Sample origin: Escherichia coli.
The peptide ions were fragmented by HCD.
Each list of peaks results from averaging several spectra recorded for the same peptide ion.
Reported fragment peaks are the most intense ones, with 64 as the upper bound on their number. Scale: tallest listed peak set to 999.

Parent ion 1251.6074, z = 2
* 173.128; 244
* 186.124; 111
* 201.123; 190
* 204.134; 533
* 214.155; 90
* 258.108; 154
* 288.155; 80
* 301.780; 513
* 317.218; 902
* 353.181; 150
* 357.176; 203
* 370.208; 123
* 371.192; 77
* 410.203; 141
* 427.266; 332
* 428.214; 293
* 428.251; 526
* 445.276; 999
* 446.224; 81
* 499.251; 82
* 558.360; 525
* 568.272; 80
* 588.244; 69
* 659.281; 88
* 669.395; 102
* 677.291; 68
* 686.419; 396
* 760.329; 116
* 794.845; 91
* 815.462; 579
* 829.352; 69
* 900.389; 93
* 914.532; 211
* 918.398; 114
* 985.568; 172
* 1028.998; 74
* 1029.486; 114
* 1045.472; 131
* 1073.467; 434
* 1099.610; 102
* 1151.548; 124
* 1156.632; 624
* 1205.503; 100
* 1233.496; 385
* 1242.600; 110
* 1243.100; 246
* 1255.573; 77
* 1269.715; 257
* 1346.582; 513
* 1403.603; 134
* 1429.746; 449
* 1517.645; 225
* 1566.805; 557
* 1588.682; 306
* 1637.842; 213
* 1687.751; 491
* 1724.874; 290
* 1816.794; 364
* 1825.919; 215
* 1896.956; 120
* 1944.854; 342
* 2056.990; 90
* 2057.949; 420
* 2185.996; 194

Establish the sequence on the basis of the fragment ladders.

Precursor (2+) at m/z 1251.6074: neutral mass 2501.200 Da.

y series (read from the C-terminus; start 19.018, water plus a proton):
y2 204.134: +185.116 = a gap consistent with G + K
y3 317.218: +113.084 = L/I
y4 445.276: +128.058 = Q
y5 558.360: +113.084 = L/I
y6 686.419: +128.059 = Q
y7 815.462: +129.043 = E
y8 914.532: +99.070 = V
y9 985.568: +71.036 = A
y10 1099.610: +114.042 = N
y11 1156.632: +57.022 = G
y12 1269.715: +113.083 = L/I
y? 1429.746: +160.031 = a gap consistent with C + G
y? 1566.805: +137.059 = H
y? 1637.842: +71.037 = A
y? 1724.874: +87.032 = S
y? 1825.919: +101.045 = T
y? 1896.956: +71.037 = A
y? 2056.990: +160.034 = a gap consistent with C + G
The whole peptide (MH+) lies 445.22 above the last y ion, matching an unread stretch

b ions: N-terminus first, starting mass one proton (1.007):
b2 201.123: +200.116 = a gap consistent with L/I + S, or T + V
b3 288.155: +87.032 = S
b5 446.224: +158.069 = a gap consistent with A + S, or G + T
b7 677.291: +231.067 = a gap consistent with C + Q
b? 1073.467: +396.176 = an unread stretch
b? 1233.496: +160.029 = a gap consistent with C + G
b? 1346.582: +113.086 = L/I
b? 1403.603: +57.021 = G
b? 1517.645: +114.042 = N
b? 1588.682: +71.037 = A
b? 1687.751: +99.069 = V
b? 1816.794: +129.043 = E
b? 1944.854: +128.060 = Q
b? 2057.949: +113.095 = L/I
b? 2185.996: +128.047 = Q
Subtract the last b ion from the whole peptide (MH+, less water): 298.20 = an unread stretch

Result: <200.116>S<158.069><160.034>ATSAH<160.029>LGNAVEQLQL<185.116>, incomplete where a mass is shown. L stands for leucine or isoleucine, which have the same mass.

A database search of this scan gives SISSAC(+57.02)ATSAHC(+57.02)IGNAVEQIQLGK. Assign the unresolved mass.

The gap of 200.116 is SI, calculated 200.116.
The gap of 158.069 is SA, calculated 158.069.
The gap of 160.034 is C(+57.02), calculated 160.031.
The gap of 160.029 is C(+57.02), calculated 160.031.
The gap of 185.116 is GK, calculated 185.116.
Its calculated mass is 2501.200 Da, and the precursor gives 2501.200.

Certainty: firm
Fragment assignments:
a2: 173.128
y2-H2O: 186.124
b2: 201.123
y2: 204.134
int(EQ): 258.108
b3: 288.155
y3: 317.218
int(EQI-H2O): 353.181
b4-H2O: 357.176
int(QIQ): 370.208
int(EQI): 371.192
y4-H2O: 427.266
b5-H2O: 428.214
y4-NH3: 428.251
y4: 445.276
b5: 446.224
int(EQIQ): 499.251
y5: 558.360
b6-H2O: 588.244
b7-H2O: 659.281
y6-NH3: 669.395
b7: 677.291
y6: 686.419
b8-H2O: 760.329
b16++: 794.845
y7: 815.462
b18-NH3++: 900.389
y8: 914.532
b10-H2O: 918.398
y9: 985.568
y19++: 1028.998
y19++ M+1: 1029.486
a11: 1045.472
b11: 1073.467
y10: 1099.610
y22++: 1151.548
y11: 1156.632
a12: 1205.503
b12: 1233.496
parent-H2O++: 1242.600
parent-NH3++: 1243.100
y12: 1269.715
b13: 1346.582
b14: 1403.603
y13: 1429.746
b15: 1517.645
y14: 1566.805
b16: 1588.682
y15: 1637.842
b17: 1687.751
y16: 1724.874
b18: 1816.794
y17: 1825.919
y18: 1896.956
b19: 1944.854
y19: 2056.990
b20: 2057.949
b21: 2185.996